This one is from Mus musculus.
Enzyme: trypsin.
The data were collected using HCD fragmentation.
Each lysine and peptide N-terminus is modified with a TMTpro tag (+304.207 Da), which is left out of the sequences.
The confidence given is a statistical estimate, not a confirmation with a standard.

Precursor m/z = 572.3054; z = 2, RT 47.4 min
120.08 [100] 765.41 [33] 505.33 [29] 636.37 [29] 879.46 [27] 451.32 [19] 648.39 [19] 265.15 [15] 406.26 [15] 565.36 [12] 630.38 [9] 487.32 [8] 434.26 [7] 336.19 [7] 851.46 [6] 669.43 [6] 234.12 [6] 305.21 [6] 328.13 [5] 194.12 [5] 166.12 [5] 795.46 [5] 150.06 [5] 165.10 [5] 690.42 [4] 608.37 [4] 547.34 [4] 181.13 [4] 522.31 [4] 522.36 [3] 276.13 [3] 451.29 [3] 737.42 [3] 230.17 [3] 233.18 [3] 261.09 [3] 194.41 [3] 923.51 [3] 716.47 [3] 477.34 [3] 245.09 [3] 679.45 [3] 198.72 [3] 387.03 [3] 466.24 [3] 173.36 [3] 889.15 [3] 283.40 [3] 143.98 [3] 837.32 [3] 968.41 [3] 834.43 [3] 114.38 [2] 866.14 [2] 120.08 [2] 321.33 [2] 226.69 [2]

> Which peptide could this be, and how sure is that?
TVMENFV (0.90)

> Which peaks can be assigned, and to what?
ion	m/z
Imm-F	120.08
b4	765.41
b2	505.33
b3	636.37
b5	879.46
y2	265.15
b1	406.26
b2-H2O	487.32
a5	851.46
whole tag	305.21
a3	608.37
a4	737.42
internal-ME	261.09
a2	477.34

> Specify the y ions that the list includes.
y2.

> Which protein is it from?
Albumin (ALB, P02769, Bos taurus), residues 569 to 575.

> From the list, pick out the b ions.
b1, b2, b3, b4 and b5.